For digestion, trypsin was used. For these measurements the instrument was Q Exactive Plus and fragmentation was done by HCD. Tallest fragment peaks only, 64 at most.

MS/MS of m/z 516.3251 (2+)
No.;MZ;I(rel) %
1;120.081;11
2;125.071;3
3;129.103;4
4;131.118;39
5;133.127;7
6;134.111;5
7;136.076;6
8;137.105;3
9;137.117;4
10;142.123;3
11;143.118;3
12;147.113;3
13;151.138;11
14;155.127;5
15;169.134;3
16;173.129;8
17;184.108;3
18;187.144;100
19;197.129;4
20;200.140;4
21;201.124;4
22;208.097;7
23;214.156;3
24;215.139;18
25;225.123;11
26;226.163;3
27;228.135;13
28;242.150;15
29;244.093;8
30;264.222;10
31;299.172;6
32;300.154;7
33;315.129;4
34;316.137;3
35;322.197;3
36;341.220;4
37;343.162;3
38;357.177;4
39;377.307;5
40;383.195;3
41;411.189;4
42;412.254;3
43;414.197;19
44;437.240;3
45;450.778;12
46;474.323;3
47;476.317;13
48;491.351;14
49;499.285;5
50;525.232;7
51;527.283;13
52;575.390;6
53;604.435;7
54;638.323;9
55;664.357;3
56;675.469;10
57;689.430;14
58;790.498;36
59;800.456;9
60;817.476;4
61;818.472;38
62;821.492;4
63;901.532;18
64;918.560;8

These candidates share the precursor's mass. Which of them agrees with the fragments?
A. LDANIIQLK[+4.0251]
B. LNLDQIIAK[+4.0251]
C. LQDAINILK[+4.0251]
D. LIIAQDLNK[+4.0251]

C, sequence LQDAINILK[+4.0251]. b and y ion matches: 6 for A, 4 for B, 10 for C and 2 for D.

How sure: 0.99
Peak assignments: 133.127 y1-18 | 134.111 y1-17 | 151.138 y1 | 214.156 a2 | 225.123 b2-17 | 242.150 b2 | 264.222 y2 | 299.172 int. AIN | 300.154 int. DAI | 315.129 int. QDA | 341.220 int. INI | 357.177 b3 | 377.307 y3 | 411.189 b4-17 | 412.254 int. AINI | 414.197 int. DAIN | 450.778 y8-18^2 | 474.323 y4-17 | 491.351 y4 | 604.435 y5 | 675.469 y6 | 790.498 y7 | 901.532 y8-17 | 918.560 y8